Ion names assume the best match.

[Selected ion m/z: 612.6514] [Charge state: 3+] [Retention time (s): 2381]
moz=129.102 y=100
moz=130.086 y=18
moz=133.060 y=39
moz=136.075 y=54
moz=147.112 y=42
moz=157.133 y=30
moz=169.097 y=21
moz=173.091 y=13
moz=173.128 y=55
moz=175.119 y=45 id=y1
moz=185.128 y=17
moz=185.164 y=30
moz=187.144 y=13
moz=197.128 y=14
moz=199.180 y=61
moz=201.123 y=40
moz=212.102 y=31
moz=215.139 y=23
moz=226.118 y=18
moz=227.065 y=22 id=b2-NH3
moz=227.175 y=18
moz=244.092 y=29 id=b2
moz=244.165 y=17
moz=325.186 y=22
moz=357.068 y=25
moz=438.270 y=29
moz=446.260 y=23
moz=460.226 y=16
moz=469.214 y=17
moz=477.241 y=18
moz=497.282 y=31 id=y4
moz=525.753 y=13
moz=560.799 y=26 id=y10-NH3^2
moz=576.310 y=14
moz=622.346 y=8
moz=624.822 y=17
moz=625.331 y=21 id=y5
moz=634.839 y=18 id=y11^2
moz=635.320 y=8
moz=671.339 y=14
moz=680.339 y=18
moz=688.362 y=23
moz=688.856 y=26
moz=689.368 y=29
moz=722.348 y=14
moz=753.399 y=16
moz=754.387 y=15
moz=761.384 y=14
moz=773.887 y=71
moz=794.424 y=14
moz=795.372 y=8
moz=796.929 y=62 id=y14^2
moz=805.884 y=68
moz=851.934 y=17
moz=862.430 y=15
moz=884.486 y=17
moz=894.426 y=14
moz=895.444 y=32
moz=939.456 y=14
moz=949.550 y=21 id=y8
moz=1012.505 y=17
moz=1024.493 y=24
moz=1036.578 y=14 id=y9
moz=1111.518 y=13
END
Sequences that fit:
  DQPNLMTSPVKQPPQR [probable]
Modified residues: none | Calculated monoisotopic mass: 1834.9360 Da | Mass error: -2.0 ppm | Matched intensity: 18% | Cleavages seen: 7 of 15 | Order taken from the database: D1-Q2, P3-L5, M6-T7, P9-K11, P13-Q15

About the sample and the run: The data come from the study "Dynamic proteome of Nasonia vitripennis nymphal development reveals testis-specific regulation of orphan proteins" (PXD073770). The sample derives from Nasonia vitripennis. enzyme=trypsin. Spectra were acquired on Q Exactive HF.